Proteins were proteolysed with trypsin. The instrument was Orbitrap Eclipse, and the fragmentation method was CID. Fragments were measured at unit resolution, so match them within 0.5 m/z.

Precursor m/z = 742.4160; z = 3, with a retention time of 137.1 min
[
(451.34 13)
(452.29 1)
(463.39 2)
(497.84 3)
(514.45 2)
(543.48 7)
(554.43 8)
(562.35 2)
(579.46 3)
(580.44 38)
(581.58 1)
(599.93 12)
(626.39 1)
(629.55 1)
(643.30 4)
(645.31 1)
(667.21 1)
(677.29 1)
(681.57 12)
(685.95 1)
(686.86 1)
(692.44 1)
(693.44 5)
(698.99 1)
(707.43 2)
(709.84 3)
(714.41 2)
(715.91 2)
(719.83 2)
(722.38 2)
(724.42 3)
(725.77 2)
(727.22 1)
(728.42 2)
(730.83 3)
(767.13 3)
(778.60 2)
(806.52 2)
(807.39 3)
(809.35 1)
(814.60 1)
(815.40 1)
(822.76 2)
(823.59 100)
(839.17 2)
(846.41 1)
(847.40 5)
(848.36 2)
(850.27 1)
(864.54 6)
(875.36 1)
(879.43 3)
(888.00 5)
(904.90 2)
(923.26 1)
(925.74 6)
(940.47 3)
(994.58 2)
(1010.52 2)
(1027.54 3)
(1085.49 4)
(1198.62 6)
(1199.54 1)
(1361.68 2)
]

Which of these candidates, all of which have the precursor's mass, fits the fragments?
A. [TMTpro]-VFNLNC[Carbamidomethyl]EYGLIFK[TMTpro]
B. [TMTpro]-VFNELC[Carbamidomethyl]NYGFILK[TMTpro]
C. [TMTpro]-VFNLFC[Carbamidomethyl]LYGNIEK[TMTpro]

Best fit: C
Match counts for b and y ions: 4 for A, 4 for B and 13 for C.

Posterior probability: 99%
Matched peaks: 451.34 [y1], 452.29 [y1 iso1], 514.45 [y6++], 543.48 [b6++], 580.44 [y2], 581.58 [y2 iso1], 599.93 [b7++], 681.57 [b8++], 693.44 [y3], 709.84 [b9++], 724.42 [y9++], 767.13 [b10++], 807.39 [y4], 823.59 [b11++], 847.40 [y5-NH3], 848.36 [y5-NH3 iso1], 864.54 [y5], 888.00 [b12++], 1027.54 [y6], 1085.49 [b6], 1198.62 [b7], 1199.54 [b7 iso1], 1361.68 [b8]